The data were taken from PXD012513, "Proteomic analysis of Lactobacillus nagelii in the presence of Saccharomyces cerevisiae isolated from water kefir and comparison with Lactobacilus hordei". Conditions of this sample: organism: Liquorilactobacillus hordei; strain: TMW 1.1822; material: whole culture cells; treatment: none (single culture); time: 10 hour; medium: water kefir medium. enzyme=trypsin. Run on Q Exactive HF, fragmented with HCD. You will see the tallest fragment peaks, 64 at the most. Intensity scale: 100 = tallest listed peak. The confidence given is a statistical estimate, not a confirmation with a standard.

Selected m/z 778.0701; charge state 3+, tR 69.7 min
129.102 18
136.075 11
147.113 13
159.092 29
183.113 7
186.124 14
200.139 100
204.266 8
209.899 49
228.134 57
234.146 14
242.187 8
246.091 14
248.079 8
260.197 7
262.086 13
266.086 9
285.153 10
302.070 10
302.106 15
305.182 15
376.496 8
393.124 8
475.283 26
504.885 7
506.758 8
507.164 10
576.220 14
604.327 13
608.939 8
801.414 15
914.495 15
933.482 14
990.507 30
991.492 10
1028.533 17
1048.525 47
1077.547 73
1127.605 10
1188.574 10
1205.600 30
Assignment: LKDNTQTINVQSGDTLEGLASK (99%)
Elemental formula: C97H166N28O38
Calculated mass: 2331.1918 Da
Cleavages seen: 13 of 21
Protein match: Teichoic acid ABC transporter ATP-binding protein (BSQ49_08805, A0A3S6QT21)
Species: Liquorilactobacillus hordei
Precursor neutral mass: 2331.188 Da
Residues whose order the peaks leave open: L1-K2, D3-T7, D14-L16, G18-L19
Ion assignments: 129.102 = y1-H2O | 147.113 = y1 | 234.146 = y2 | 242.187 = b2 | 305.182 = y3 | 475.283 = y5 | 604.327 = y6 | 801.414 = b7 | 914.495 = b8 | 933.482 = y9 | 990.507 = y10 | 1028.533 = b9 | 1077.547 = y11 | 1127.605 = b10 | 1188.574 = y12-NH3 | 1205.600 = y12